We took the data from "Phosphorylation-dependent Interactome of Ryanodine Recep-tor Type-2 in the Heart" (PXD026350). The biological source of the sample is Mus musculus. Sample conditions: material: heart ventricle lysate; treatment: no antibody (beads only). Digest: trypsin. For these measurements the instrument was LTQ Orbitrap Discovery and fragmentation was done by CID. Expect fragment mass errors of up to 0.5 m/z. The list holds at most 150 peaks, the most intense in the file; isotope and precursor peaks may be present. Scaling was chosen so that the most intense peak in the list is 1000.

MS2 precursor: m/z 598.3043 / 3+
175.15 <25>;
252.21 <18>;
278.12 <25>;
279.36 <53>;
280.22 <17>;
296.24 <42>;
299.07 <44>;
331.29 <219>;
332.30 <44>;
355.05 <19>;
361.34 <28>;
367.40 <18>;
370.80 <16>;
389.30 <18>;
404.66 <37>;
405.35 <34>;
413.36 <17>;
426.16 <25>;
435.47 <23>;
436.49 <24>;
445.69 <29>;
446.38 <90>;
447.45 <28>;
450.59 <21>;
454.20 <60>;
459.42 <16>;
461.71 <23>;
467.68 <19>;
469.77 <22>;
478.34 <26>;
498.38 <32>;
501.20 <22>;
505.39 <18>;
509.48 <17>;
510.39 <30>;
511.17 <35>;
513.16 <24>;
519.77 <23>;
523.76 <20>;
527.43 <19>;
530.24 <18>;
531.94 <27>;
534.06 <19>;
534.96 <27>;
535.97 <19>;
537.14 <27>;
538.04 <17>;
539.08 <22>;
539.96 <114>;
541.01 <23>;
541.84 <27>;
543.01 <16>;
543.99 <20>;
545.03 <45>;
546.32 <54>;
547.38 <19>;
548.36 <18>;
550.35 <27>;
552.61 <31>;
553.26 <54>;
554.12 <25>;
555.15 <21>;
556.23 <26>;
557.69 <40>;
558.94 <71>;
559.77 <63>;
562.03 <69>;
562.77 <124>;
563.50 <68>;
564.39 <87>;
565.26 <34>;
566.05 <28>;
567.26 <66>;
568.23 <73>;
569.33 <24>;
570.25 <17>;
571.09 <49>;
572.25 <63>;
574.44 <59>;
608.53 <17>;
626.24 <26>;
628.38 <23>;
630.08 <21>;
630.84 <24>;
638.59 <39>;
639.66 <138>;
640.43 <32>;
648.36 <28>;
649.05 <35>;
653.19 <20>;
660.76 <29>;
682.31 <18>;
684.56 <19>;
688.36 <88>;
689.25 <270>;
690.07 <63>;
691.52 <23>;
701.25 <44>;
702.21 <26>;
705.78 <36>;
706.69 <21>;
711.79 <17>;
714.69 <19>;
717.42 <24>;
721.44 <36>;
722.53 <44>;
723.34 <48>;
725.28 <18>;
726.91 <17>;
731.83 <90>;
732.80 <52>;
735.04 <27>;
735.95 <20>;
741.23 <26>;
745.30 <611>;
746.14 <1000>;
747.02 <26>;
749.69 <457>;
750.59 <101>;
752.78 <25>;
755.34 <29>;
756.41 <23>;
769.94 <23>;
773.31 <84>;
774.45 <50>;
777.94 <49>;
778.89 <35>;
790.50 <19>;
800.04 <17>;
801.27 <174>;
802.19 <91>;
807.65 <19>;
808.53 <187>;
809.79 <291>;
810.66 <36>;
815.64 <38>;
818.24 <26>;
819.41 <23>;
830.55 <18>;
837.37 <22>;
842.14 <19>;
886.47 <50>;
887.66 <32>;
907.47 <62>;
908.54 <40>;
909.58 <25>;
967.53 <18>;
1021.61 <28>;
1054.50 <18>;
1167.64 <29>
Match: (+57.02)-THSDQFLVSFKDVGR (toss-up, 45%); TH(+57.02)SDQFLVSFKDVGR (toss-up, 40%)
Protein match: ATP synthase F(1) complex subunit gamma, mitochondrial (Atp5f1c, Q91VR2)
Location: 144-158
Observed mass: 1791.891 Da
Ion assignments, assuming the first:
175.15	y1
296.24	b2
331.29	y3
446.38	y4
447.45	y4 13C
498.38	b4
574.44	y5
626.24	b5
639.66	y11-H2O++
721.44	y6
731.83	b12++
745.30	a6
749.69	y13++
773.31	b6
774.45	b6 13C
808.53	y7
809.79	b14++ or y14-NH3++
886.47	b7
887.66	b7 13C
1167.64	y10